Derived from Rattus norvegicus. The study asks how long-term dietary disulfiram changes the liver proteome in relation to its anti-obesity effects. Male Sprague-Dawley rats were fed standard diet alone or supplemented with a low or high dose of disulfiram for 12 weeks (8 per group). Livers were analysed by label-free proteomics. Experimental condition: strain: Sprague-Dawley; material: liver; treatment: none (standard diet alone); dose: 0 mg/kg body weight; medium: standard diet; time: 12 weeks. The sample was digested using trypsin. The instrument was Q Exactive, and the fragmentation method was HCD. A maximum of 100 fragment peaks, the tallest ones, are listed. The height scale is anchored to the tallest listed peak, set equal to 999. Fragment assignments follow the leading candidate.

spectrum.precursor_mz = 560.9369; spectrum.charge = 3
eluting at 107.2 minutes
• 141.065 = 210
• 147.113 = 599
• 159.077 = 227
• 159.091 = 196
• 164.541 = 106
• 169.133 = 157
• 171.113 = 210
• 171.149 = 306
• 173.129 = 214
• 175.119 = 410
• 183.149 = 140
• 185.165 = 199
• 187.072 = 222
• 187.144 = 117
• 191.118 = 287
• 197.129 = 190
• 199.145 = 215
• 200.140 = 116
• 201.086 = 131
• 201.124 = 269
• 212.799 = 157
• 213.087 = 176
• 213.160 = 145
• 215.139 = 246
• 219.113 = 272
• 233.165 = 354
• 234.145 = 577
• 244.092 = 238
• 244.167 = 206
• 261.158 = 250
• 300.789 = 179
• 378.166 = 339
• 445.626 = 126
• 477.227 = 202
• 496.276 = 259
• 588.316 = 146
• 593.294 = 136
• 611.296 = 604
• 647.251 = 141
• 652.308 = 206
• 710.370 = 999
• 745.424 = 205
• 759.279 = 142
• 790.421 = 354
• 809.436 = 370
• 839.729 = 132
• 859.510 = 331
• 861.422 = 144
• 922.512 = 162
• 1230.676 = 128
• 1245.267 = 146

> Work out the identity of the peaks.
- y1+, 147.113
- y2+, 234.145
- y4+, 496.276
- y6+, 710.370
- y7+, 809.436
- b2+, 187.072
- b7+, 759.279
- y5-H2O+, 593.294
- a2+, 159.077
- int. VDY, 378.166

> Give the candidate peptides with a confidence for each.
1. GEDQEAELVVDYVSK (99%)